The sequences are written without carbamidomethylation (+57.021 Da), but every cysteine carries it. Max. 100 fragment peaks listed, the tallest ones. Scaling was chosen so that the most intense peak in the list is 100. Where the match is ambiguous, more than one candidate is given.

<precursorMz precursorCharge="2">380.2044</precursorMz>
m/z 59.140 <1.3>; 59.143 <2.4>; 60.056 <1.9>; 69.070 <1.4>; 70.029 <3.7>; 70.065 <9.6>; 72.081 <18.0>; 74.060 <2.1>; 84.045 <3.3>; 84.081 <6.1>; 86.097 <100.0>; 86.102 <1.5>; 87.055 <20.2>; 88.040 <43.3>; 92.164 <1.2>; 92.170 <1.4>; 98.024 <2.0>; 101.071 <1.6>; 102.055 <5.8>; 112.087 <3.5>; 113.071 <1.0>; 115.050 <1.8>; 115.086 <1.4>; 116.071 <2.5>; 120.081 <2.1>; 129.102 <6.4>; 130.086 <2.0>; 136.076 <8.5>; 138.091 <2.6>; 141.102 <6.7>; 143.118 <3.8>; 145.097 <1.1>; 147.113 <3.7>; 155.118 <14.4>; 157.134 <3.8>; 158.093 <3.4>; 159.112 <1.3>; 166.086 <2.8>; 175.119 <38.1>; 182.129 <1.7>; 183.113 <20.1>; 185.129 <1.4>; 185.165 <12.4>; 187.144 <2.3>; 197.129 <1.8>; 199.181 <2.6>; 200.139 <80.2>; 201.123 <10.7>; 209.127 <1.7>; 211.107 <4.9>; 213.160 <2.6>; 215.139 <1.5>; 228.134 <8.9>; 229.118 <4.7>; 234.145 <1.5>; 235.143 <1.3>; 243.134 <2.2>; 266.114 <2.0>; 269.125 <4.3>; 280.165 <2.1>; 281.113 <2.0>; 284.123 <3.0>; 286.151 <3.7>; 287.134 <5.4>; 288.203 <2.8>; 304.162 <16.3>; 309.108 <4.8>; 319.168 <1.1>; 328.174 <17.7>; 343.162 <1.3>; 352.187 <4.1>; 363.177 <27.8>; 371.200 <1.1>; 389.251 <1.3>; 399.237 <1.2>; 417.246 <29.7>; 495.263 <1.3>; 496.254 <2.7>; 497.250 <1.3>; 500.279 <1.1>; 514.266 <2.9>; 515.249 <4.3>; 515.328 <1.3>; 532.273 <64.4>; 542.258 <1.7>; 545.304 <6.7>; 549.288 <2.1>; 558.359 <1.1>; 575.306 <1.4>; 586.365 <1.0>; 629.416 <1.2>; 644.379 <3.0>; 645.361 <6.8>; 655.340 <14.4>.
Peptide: NLQDAAK, probability 0.40; NLDQAAK, probability 0.15; something else, probability 0.45
Fragment ions for the leading candidate: 86.097 (Imm-L/I); 200.139 (a(2)); 532.273 (y(5)); 88.040 (Imm-D); 87.055 (a(1)); 201.123 (y(2)-NH3); 228.134 (b(2)); 645.361 (y(6)); 129.102 (y(1)-H2O); 84.081 (Imm-K-NH3); 211.107 (b(2)-NH3); 515.249 (y(5)-NH3); 147.113 (y(1)); 84.045 (Imm-Q-NH3); 514.266 (y(5)-H2O); 130.086 (y(1)-NH3); 542.258 (b(5)); 101.071 (Imm-Q); 371.200 (precursor-H2O 2+)

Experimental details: The sample comes from Mus musculus. Conditions of this sample: material: brain tryptic digest; dose: 500 ng peptide injected. The digestion used trypsin. MS instrument: Q Exactive | fragmentation: HCD.